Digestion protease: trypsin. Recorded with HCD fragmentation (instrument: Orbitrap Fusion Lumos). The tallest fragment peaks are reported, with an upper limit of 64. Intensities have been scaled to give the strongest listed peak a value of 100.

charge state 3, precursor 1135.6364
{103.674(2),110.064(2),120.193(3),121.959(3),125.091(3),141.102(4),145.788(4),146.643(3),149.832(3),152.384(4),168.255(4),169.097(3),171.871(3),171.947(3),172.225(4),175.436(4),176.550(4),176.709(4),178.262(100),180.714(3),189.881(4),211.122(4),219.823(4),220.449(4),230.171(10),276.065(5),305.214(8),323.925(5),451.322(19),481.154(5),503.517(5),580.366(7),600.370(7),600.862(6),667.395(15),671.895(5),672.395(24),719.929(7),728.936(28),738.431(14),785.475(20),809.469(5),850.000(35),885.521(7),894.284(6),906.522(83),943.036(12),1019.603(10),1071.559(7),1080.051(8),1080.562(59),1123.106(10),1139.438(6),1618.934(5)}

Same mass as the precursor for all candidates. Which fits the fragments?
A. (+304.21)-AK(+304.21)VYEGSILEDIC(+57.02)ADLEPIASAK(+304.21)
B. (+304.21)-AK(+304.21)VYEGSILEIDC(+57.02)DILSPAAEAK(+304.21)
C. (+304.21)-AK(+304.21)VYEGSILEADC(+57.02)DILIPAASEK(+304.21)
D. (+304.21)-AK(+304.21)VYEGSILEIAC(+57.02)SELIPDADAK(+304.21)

It is C, (+304.21)-AK(+304.21)VYEGSILEADC(+57.02)DILIPAASEK(+304.21). Ion matches (b and y): 7 for A, 6 for B, 15 for C and 6 for D.

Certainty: near certain
Peak labels: 141.102 [PA-28 internal]; 169.097 [PA internal]; 276.065 [DC(+57.02) internal]; 305.214 [whole tag]; 451.322 [y1]; 580.366 [y2]; 600.370 [b5^2+]; 667.395 [y3]; 671.895 [y10-18^2+]; 672.395 [b7^2+]; 719.929 [b8-18^2+]; 728.936 [b8^2+]; 738.431 [y4]; 785.475 [b9^2+]; 809.469 [y5]; 850.000 [b10^2+]; 885.521 [b11^2+]; 906.522 [y6]; 943.036 [b12^2+]; 1019.603 [y7]; 1071.559 [b14-18^2+]; 1080.562 [b14^2+]